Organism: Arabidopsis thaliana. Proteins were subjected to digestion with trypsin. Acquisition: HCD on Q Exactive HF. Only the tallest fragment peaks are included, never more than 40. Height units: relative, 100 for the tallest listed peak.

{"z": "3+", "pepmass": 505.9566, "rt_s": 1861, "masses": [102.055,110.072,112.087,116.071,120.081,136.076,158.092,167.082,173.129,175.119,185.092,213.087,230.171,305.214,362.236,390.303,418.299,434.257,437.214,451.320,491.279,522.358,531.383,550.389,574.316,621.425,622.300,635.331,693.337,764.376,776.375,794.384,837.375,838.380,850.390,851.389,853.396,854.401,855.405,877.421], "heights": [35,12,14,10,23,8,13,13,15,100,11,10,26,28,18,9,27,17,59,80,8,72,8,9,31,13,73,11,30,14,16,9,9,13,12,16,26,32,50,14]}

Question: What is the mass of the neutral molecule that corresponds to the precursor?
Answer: Using (m/z − 1.00728) × 3, the mass is 1514.848 Da.

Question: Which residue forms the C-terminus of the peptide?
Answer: Lysine, symbol K.

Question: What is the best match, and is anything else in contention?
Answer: (tmtpro)-SDDATTVAK(tmtpro)
Confidence: very strong

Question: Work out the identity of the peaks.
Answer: 305.214 = cleaved tag, 451.320 = y1, 522.358 = y2, 621.425 = y3, 622.300 = b3, 693.337 = b4, 776.375 = b5-H2O, 794.384 = b5, 877.421 = b6-H2O